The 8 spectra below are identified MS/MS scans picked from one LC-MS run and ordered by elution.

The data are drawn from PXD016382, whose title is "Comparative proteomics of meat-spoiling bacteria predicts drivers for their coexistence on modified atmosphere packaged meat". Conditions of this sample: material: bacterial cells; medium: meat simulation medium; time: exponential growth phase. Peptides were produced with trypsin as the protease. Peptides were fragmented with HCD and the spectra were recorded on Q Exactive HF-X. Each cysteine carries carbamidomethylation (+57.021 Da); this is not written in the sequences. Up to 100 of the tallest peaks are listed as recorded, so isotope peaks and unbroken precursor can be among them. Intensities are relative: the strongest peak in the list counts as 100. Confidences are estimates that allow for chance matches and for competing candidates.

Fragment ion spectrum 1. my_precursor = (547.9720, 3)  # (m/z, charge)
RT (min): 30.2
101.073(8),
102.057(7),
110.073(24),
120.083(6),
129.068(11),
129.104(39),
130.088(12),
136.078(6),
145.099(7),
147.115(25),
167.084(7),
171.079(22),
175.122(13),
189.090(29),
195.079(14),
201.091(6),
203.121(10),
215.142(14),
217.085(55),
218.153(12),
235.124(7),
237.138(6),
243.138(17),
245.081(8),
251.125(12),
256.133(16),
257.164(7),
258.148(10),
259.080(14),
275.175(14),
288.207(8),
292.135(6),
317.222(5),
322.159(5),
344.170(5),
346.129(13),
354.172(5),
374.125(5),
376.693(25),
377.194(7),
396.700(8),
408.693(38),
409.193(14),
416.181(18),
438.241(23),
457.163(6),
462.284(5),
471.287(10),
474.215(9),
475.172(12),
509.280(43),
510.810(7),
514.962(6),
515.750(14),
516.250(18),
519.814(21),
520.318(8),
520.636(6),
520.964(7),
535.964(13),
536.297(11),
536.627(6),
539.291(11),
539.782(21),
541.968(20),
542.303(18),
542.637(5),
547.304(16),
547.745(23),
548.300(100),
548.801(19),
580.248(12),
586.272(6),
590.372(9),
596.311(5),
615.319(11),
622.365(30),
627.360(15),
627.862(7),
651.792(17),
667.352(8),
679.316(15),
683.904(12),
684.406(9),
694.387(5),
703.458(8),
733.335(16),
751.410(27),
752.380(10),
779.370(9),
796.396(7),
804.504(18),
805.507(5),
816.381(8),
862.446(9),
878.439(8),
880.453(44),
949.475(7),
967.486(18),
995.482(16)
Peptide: QM[Oxidation]ITNPHTISSIKR
Confidence: fairly confident, 90%
PTMs: oxidation on M2
Intensity explained: 17%
Protein's organism: Brochothrix thermosphacta
Residues the ladder does not order: Q1-M2, T4-N5, S10-K13
Identified fragments: 101.073: a1; 110.073: imm(H); 175.122: y1; 259.080: b2-NH3; 462.284: y8-H2O 2+; 471.287: y8 2+; 510.810: y9-H2O 2+; 519.814: y9 2+; 520.318: y9 2+ 13C; 541.968: precursor-H2O 3+; 542.303: precursor-H2O 3+ 13C; 542.637: precursor-H2O 3+ 13C2; 586.272: b5-H2O; 590.372: y5; 627.360: y11 2+; 627.862: y11 2+ 13C; 683.904: y12 2+; 684.406: y12 2+ 13C; 703.458: y6; 804.504: y7; 805.507: y7 13C
Probably co-isolated: TDEEIAYQK, charge 2, m/z 548.77; its peaks: 147.115: y1; 217.085: b2; 275.175: y2; 346.129: b3; 438.241: y3; 475.172: b4; 509.280: y4; 622.365: y5; 751.410: y6; 880.453: y7; 995.482: y8

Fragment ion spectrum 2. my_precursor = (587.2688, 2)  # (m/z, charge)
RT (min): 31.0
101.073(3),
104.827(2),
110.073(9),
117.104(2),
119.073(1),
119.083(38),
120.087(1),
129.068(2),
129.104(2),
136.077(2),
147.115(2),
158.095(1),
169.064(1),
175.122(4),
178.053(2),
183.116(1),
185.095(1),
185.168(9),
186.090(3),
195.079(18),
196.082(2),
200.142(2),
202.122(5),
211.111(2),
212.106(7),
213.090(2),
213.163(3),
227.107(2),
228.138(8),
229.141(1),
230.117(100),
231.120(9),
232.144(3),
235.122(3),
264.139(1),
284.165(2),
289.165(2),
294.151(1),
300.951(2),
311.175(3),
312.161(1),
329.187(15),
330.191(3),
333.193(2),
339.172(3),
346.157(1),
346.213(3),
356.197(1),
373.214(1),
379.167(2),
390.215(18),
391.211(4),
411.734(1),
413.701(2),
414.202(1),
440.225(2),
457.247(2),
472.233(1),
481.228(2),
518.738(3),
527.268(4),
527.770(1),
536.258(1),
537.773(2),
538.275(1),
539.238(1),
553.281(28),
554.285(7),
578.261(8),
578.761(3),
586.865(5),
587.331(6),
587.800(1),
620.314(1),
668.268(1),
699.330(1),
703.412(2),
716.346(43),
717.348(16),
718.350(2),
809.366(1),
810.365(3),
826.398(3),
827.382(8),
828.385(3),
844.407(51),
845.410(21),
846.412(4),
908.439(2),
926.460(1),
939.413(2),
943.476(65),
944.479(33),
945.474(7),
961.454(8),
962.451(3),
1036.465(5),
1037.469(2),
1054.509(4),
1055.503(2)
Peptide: HPEFNMENR
Confidence: fairly confident, 90%
PTMs: none
Intensity explained: 7%
Protein's organism: Brochothrix thermosphacta
Residues the ladder does not order: F4-E7
Identified fragments: 110.073: imm(H); 158.095: y1-NH3; 175.122: y1; 235.122: b2; 289.165: y2; 346.157: b3-H2O; 518.738: y8 2+; 578.261: precursor-H2O 2+; 578.761: precursor-H2O 2+ 13C; 810.365: y6; 939.413: y7; 1036.465: y8; 1037.469: y8 13C
Probably co-isolated: TQVQYYGTGR, charge 2, m/z 586.80; its peaks: 230.117: b2; 232.144: y2; 329.187: b3; 333.193: y3; 390.215: y4; 457.247: b4; 553.281: y5; 620.314: b5; 716.346: y6; 844.407: y7; 943.476: y8

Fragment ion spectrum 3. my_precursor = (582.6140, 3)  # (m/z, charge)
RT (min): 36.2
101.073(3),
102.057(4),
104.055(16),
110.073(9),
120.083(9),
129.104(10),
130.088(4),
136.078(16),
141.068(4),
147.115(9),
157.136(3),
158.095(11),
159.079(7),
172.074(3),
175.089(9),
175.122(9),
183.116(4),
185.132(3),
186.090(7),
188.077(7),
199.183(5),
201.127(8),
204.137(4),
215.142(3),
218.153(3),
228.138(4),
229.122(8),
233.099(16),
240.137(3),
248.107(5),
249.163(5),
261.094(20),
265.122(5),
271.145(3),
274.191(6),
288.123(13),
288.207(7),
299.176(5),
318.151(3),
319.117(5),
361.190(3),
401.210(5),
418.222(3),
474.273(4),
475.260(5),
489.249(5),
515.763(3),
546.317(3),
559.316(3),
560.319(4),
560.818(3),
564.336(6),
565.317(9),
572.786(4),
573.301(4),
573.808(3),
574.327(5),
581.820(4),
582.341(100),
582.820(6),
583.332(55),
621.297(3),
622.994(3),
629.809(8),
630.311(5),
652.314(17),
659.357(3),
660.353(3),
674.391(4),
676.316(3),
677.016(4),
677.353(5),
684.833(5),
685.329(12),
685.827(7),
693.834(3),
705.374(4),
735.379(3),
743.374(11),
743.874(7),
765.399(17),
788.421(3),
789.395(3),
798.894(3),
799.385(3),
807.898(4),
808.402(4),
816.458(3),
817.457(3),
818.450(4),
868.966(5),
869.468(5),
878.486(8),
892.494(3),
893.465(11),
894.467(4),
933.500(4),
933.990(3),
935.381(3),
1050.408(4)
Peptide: MEVQNGGHGTNFGIER
Confidence: confident, 99%
PTMs: none
Intensity explained: 27%
Protein's organism: Brochothrix thermosphacta
Residues the ladder does not order: G9-F12, G13-E15
Identified fragments: 101.073: imm(Q); 102.057: imm(E); 104.055: imm(M); 110.073: imm(H); 120.083: imm(F); 158.095: y1-NH3; 175.122: y1; 233.099: a2; 261.094: b2; 474.273: y4; 515.763: y9 2+; 572.786: y11 2+; 621.297: y12-NH3 2+; 629.809: y12 2+; 630.311: y12 2+ 13C; 684.833: y13-H2O 2+; 685.329: y13-NH3 2+; 685.827: y13-NH3 2+ 13C; 693.834: y13 2+; 743.374: y14 2+; 743.874: y14 2+ 13C; 798.894: y15-H2O 2+; 799.385: y15-NH3 2+; 807.898: y15 2+; 808.402: y15 2+ 13C; 893.465: y8; 894.467: y8 13C
Probably co-isolated: TGEILYQGER, charge 2, m/z 583.31; its peaks: 159.079: b2; 288.123: b3; 361.190: y3; 401.210: b4; 489.249: y4; 652.314: y5; 765.399: y6; 878.486: y7

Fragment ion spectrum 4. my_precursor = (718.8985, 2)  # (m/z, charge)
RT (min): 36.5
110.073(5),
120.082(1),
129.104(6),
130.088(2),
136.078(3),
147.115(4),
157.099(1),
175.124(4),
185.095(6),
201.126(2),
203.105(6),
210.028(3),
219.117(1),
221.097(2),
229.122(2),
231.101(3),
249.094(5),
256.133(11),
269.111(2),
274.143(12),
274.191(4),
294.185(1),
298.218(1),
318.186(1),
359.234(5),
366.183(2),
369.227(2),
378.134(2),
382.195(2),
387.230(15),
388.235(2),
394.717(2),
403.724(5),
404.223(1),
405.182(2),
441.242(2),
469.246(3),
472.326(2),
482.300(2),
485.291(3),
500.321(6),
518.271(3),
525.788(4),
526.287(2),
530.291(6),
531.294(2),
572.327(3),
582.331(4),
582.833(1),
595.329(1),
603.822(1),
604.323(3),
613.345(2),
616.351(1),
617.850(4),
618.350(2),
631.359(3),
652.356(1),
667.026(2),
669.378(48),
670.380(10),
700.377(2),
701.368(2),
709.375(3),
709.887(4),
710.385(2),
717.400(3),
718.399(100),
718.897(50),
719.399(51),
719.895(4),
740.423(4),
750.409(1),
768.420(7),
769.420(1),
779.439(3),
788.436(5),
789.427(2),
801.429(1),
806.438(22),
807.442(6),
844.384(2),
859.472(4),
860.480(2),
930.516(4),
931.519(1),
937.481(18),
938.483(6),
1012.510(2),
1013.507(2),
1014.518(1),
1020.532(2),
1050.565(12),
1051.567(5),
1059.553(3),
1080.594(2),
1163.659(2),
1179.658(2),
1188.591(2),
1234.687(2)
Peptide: TTAIIMHPSPVNR
Confidence: confident, 99%
PTMs: none
Intensity explained: 63%
Protein's organism: Brochothrix thermosphacta
Residues the ladder does not order: P10-N12
Identified fragments: 110.073: imm(H); 175.124: y1; 185.095: b2-H2O; 203.105: b2; 256.133: b3-H2O; 269.111: int. MH; 274.143: b3; 298.218: int. AII; 359.234: a4; 382.195: int. IMH; 387.230: b4; 388.235: b4 13C; 394.717: y7-H2O 2+; 403.724: y7 2+; 404.223: y7 2+ 13C; 469.246: y8 2+; 482.300: b5-H2O; 485.291: y4; 500.321: b5; 525.788: y9 2+; 526.287: y9 2+ 13C; 572.327: y5; 582.331: y10 2+; 582.833: y10 2+ 13C; 613.345: b6-H2O; 617.850: y11 2+; 618.350: y11 2+ 13C; 631.359: b6; 652.356: y6-NH3; 669.378: y6; 670.380: y6 13C; 709.887: precursor-H2O 2+; 710.385: precursor-H2O 2+ 13C; 718.897: precursor 2+; 719.399: precursor 2+ 13C; 719.895: precursor 2+ 13C2; 740.423: a7; 750.409: b7-H2O; 768.420: b7; 769.420: b7 13C; 788.436: y7-H2O; 806.438: y7; 807.442: y7 13C; 937.481: y8; 938.483: y8 13C; 1050.565: y9; 1051.567: y9 13C; 1163.659: y10; 1234.687: y11
Probably co-isolated: M[Oxidation]TEEAAATLNDVR, charge 2, m/z 718.85; its peaks: 249.094: b2; 274.191: y2; 616.351: y5; 717.400: y6; 859.472: y8; 930.516: y9; 1059.553: y10

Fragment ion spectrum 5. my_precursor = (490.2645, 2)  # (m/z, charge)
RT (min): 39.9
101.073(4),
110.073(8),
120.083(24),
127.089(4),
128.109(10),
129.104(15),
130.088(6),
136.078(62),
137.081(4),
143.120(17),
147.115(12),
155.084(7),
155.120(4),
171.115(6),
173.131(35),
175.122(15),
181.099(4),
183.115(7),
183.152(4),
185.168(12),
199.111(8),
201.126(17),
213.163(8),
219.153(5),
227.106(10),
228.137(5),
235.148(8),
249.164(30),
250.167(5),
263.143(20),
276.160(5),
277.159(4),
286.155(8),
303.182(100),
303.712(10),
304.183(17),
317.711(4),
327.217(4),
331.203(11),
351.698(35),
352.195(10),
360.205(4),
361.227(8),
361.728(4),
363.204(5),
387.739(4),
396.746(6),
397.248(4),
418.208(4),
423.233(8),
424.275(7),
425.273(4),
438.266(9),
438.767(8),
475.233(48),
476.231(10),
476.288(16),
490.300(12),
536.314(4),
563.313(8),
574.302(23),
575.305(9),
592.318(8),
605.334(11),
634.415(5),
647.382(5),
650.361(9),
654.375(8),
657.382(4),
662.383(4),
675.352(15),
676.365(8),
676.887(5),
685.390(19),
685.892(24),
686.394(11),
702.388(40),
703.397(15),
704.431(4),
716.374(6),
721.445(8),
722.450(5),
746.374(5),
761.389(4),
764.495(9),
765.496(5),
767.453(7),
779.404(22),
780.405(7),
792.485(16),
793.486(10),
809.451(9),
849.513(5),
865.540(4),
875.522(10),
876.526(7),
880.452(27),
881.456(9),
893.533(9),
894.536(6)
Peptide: VTENLFEK
Confidence: confident, 99%
PTMs: none
Intensity explained: 18%
Protein's organism: Brochothrix thermosphacta
Residues the ladder does not order: none
Identified fragments: 120.083: imm(F); 129.104: y1-H2O; 130.088: y1-NH3; 147.115: y1; 173.131: a2; 183.115: b2-H2O; 201.126: b2; 276.160: y2; 423.233: y3; 536.314: y4; 650.361: y5; 761.389: y6-H2O; 779.404: y6; 780.405: y6 13C; 880.452: y7; 881.456: y7 13C
Probably co-isolated: YIPEITSR, charge 2, m/z 489.77; its peaks: 175.122: y1; 277.159: b2; 363.204: y3; 476.288: y4; 605.334: y5; 702.388: y6

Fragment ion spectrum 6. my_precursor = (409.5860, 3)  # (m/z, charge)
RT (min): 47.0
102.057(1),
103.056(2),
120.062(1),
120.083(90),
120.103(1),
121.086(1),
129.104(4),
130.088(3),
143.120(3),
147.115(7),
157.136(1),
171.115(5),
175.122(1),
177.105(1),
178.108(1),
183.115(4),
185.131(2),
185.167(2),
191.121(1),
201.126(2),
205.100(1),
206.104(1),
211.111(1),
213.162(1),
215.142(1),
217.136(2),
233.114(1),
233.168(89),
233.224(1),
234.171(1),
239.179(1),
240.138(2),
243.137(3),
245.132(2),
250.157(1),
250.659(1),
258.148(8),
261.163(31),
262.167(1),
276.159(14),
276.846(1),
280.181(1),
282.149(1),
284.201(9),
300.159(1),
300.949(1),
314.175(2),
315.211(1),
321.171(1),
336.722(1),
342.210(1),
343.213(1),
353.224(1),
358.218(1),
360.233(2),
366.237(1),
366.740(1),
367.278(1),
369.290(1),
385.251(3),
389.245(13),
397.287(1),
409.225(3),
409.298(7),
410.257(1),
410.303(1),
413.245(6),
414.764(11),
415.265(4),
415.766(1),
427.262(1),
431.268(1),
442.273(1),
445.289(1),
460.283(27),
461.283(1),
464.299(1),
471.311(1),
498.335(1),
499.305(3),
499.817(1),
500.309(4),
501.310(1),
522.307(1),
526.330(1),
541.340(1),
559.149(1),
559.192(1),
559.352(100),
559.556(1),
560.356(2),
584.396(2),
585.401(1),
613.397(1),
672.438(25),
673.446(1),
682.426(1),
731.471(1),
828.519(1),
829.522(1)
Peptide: EVAVPFLKPAR
Confidence: confident, 99%
PTMs: none
Intensity explained: 23%
Residues the ladder does not order: E1-V2, P9-A10
Identified fragments: 102.057: a1; 120.083: imm(F); 121.086: imm(F) 13C; 175.122: y1; 201.126: a2; 211.111: b2-H2O; 282.149: b3-H2O; 300.159: b3; 343.213: y3; 358.218: int. PFL; 366.237: y6 2+; 366.740: y6 2+ 13C; 414.764: y7 2+; 415.265: y7 2+ 13C; 415.766: y7 2+ 13C2; 464.299: y8 2+; 471.311: y4; 499.817: y9 2+; 584.396: y5; 585.401: y5 13C; 731.471: y6; 828.519: y7; 829.522: y7 13C
Probably co-isolated: FLVALEK, charge 2, m/z 410.26; its peaks: 147.115: y1; 261.163: b2; 276.159: y2; 360.233: b3; 389.245: y3; 431.268: b4; 460.283: y4; 559.352: y5; 672.438: y6

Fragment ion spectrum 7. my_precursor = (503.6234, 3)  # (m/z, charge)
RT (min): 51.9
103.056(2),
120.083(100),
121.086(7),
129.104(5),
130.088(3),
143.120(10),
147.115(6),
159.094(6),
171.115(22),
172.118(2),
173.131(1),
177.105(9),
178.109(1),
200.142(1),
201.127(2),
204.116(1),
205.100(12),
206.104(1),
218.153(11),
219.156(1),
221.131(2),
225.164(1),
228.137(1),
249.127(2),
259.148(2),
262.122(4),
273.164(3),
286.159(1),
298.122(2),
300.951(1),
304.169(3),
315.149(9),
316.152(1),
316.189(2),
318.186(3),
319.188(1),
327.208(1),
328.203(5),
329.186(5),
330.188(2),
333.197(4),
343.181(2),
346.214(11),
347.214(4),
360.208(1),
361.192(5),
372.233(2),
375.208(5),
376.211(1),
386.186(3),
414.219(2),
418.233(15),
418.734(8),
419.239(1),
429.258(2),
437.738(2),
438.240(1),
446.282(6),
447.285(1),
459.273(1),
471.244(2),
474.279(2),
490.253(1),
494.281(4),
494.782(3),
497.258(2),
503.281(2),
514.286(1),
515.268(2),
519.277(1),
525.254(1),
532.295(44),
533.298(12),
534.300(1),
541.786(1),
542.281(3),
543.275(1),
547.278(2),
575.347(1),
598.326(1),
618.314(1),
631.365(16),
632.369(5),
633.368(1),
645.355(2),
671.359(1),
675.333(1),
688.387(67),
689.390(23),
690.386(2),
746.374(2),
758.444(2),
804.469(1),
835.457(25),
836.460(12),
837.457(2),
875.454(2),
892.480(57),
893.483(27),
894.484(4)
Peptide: LSLLDYTDATIKR
Confidence: fairly confident, 90%
PTMs: none
Intensity explained: 1%
Residues the ladder does not order: L1-S2, D5-Y6, T7-R13
Identified fragments: 173.131: a2; 200.142: y3-NH3 2+; 201.127: b2; 541.786: y9 2+; 598.326: y10 2+; 804.469: y7

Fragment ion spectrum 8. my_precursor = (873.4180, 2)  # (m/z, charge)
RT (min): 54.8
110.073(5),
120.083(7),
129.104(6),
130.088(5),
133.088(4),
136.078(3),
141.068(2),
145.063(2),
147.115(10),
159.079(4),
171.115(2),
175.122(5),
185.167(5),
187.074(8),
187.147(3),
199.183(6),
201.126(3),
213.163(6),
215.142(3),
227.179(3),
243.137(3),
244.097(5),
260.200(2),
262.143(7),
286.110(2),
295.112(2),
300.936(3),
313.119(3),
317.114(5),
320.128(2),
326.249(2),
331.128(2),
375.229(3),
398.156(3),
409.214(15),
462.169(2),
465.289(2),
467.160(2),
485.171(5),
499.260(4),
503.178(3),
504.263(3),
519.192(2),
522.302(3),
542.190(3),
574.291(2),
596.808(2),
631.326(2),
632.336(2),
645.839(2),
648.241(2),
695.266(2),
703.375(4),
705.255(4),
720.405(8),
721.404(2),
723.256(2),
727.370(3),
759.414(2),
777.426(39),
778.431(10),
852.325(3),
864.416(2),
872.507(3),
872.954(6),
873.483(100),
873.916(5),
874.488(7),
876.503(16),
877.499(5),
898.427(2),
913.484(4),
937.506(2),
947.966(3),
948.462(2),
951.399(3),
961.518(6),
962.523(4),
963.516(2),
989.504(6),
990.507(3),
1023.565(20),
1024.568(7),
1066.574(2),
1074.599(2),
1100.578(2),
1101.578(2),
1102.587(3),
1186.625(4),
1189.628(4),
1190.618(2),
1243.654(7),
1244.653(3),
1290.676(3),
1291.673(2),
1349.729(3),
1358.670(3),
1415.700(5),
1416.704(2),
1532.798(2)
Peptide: GEGSGDGYFVGPTIFDK
Confidence: confident, 99%
PTMs: none
Intensity explained: 48%
Residues the ladder does not order: G1-E2, P12-T13
Identified fragments: 120.083: imm(F); 129.104: y1-H2O; 130.088: y1-NH3; 136.078: imm(Y); 145.063: int. GS; 147.115: y1; 159.079: a2; 187.074: b2; 187.147: int. TI-CO; 215.142: int. TI; 244.097: b3; 262.143: y2; 313.119: b4-H2O; 317.114: int. GSGD; 331.128: b4; 409.214: y3; 485.171: b6-H2O; 503.178: b6; 522.302: y4; 542.190: b7-H2O; 703.375: y6-NH3; 705.255: b8-H2O; 720.405: y6; 721.404: y6 13C; 723.256: b8; 759.414: y7-H2O; 777.426: y7; 778.431: y7 13C; 852.325: b9-H2O; 864.416: precursor-H2O 2+; 876.503: y8; 877.499: y8 13C; 951.399: b10-H2O; 1023.565: y9; 1024.568: y9 13C; 1186.625: y10; 1243.654: y11; 1244.653: y11 13C; 1358.670: y12; 1415.700: y13; 1416.704: y13 13C
Probably co-isolated: VILETSLLSDEQIER, charge 2, m/z 872.98; its peaks: 175.122: y1; 213.163: b2; 326.249: b3; 989.504: y8; 1102.587: y9; 1189.628: y10; 1290.676: y11; 1532.798: y13